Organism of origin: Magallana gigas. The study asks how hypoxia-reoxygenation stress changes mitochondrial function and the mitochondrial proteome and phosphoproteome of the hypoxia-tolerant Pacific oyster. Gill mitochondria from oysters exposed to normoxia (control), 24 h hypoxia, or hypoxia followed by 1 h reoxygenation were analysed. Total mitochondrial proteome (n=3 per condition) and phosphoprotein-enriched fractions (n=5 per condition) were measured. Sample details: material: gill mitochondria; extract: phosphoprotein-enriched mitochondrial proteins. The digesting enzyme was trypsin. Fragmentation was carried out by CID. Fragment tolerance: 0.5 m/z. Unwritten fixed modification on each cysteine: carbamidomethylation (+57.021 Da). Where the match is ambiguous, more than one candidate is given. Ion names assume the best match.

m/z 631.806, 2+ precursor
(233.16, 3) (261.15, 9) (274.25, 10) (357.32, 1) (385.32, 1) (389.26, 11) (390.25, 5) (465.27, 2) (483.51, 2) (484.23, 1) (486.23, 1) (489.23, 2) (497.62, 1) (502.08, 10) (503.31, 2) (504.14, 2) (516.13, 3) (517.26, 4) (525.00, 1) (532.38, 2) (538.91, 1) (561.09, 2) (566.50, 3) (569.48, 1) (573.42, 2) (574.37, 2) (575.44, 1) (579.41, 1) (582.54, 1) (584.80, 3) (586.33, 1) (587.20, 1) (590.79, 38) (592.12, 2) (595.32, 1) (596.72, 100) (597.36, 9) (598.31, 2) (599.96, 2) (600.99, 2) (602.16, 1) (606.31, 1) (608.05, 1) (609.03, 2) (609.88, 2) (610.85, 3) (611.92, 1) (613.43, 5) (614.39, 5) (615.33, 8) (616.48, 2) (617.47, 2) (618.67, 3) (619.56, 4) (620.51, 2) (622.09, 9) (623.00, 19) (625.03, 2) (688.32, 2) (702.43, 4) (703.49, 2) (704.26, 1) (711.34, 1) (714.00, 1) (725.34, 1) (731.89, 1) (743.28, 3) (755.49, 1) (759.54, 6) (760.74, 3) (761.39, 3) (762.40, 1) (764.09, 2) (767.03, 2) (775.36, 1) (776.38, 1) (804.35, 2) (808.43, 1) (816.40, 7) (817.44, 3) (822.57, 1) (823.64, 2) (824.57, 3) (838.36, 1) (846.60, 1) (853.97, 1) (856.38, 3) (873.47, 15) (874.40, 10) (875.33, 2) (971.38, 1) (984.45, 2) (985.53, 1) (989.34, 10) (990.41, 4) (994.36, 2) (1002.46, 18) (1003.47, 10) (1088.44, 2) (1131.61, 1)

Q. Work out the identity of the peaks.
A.
233.16	a2
261.15	b2
274.25	y2
389.26	y3
502.08	y4 or y10++
566.50	y11++
597.36	y5-H2O
598.31	y5-H2O iso1
615.33	y5
616.48	y5 iso1
623.00	prec-H2O++
702.43	y6
703.49	y6 iso1
743.28	b8-H2O
759.54	y7
761.39	b8
762.40	b8 iso1
816.40	y8
817.44	y8 iso1
873.47	y9
989.34	b10
990.41	b10 iso1
1002.46	y10
1003.47	y10 iso1

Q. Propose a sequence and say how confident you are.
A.
1. MEEGGGSLIDVR (confidence 0.99)

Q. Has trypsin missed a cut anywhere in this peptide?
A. Zero.

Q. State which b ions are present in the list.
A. b2, b8 and b10.

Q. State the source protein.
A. ubiquitinyl hydrolase 1 (A0A8W8JHW4), residues 249 to 260 (not unique: other genes encoding it, 2).

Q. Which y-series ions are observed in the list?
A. y2, y3, y5, y6, y7, y8, y9, y10 and y11.